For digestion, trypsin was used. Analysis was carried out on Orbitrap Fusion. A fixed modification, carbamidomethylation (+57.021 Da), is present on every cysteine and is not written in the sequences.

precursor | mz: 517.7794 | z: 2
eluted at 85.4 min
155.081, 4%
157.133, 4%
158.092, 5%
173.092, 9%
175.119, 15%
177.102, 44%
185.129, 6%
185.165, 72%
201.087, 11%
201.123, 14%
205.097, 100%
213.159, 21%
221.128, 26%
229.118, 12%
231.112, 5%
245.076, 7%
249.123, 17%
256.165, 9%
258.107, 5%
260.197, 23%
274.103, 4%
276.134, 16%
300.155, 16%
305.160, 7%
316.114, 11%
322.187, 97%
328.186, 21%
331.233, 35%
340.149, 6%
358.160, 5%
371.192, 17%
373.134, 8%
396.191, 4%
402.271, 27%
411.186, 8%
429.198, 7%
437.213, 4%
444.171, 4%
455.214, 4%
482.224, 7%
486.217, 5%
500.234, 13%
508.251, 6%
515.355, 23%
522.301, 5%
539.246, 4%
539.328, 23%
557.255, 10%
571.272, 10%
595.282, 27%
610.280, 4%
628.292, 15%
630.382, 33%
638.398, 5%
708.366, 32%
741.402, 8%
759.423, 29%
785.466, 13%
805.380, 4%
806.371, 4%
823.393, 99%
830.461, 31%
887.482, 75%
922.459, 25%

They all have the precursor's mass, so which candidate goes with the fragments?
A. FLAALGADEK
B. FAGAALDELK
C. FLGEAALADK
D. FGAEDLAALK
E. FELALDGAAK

Answer: D
b and y ions matched: 1 for A, 4 for B, 1 for C, 10 for D and 1 for E.

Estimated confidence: 0.99
Matched peaks: 205.097 is b2; 887.482 is y9; 177.102 is a2; 331.233 is y3; 630.382 is y6; 830.461 is y8; 759.423 is y7; 402.271 is y4; 260.197 is y2; 515.355 is y5; 371.192 is int DLAA; 276.134 is b3; 300.155 is int DLA; 316.114 is int AED; 256.165 is int LAA; 373.134 is int GAED; 429.198 is int AEDL; 340.149 is int EDL-H2O; 358.160 is int EDL; 258.107 is int GAE
Probably co-isolated: IVDLSADFR [z=2] - 175.119 is y1; 213.159 is b2; 322.187 is y2; 328.186 is b3; 437.213 is y3; 508.251 is y4; 595.282 is y5; 708.366 is y6; 823.393 is y7; 922.459 is y8